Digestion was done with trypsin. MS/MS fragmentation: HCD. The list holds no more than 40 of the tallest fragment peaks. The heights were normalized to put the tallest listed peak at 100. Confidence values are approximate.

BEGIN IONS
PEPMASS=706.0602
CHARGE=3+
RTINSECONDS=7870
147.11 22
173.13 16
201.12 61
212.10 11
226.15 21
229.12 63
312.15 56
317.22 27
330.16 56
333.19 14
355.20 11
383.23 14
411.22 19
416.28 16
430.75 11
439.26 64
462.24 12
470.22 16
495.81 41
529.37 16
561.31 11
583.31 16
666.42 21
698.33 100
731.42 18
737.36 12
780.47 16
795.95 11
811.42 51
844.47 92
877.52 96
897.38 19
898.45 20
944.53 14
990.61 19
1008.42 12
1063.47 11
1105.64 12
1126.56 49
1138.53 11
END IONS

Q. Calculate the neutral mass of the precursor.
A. (m/z − 1.00728) × 3 = 2115.159 Da.

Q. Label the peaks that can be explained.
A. y1 (147.11), a2 (201.12), int PN (212.10), int PK (226.15), b2 (229.12), b3-H2O (312.15), y3 (317.22), b3 (330.16), int PKE (355.20), b4-H2O (411.22), y4 (416.28), y8-NH3++ (430.75), y8++ (439.26), int LPNH (462.24), int PKED (470.22), y9++ (495.81), y5 (529.37), int PNHLV (561.31), int PKEDL (583.31), y6 (666.42), int PKEDLD (698.33), y7 (780.47), y14++ (795.95), y15++ (844.47), y8 (877.52), b8 (898.45), y17++ (944.53), y9 (990.61), y10 (1105.64), b10 (1126.56)

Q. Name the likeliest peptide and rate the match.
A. VETVPKEDLDLPNHLVGLK [0.99]

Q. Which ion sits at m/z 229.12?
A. m/z 229.12 is identified as b2, representing the first 2 residues (VE), charge 1+.

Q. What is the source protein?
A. DNA polymerase epsilon catalytic subunit A (POLE, Q07864), residues 131 to 149.

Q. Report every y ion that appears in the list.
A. y1, y3, y4, y5, y6, y7, y8, y9, y10, y14, y15 and y17.